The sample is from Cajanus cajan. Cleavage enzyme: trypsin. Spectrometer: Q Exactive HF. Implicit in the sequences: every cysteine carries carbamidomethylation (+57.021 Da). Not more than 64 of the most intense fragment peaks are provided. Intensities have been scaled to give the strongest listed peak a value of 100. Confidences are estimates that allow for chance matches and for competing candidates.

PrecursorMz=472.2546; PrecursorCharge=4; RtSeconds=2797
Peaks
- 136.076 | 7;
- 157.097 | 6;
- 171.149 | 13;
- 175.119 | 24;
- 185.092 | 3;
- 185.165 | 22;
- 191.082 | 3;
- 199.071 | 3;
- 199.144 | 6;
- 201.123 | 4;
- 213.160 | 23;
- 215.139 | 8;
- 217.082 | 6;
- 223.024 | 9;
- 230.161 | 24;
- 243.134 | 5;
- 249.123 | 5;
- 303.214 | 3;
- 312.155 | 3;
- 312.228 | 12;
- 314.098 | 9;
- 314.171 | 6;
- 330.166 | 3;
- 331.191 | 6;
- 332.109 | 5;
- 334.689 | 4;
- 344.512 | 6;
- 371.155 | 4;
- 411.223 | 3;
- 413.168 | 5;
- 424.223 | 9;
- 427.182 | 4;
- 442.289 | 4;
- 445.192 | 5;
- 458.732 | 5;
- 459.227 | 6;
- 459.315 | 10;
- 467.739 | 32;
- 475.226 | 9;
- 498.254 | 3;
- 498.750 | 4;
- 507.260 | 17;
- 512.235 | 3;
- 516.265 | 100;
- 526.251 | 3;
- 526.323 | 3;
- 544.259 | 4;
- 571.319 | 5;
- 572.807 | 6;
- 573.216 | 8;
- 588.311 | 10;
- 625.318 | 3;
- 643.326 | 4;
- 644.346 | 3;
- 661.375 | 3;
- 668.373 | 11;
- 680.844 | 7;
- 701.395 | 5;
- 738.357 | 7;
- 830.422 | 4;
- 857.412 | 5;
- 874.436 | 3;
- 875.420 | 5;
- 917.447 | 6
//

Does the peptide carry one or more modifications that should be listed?
No modifications to list.

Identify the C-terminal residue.
Arginine, i.e. R.

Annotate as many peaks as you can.
157.097 (internal PS-28); 171.149 (internal VV-28); 175.119 (y1); 185.092 (internal PS); 185.165 (a2); 199.071 (internal SE-18); 199.144 (internal VV); 213.160 (b2); 215.139 (internal EL-28); 217.082 (internal SE); 230.161 (y3^2); 243.134 (internal EL); 312.155 (internal SEL-18); 312.228 (b3); 314.098 (internal DSE-18); 314.171 (internal VVD); 330.166 (internal SEL); 331.191 (y5^2); 332.109 (internal DSE); 344.512 (y9^3); 371.155 (internal PSGE); 424.223 (y7^2); 442.289 (y3-17); 445.192 (internal DSEL); 458.732 (y8-18^2); 459.227 (y8-17^2); 459.315 (y3); 467.739 (y8^2); 507.260 (y9-18^2); 516.265 (y9^2); 526.323 (b5); 572.807 (y10^2); 573.216 (internal PSGESD); 644.346 (y5-17); 661.375 (y5); 680.844 (y12^2); 738.357 (y13^2); 917.447 (y8-17)

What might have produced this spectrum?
{"IVVVDSELPSGESDKRR": "99%"}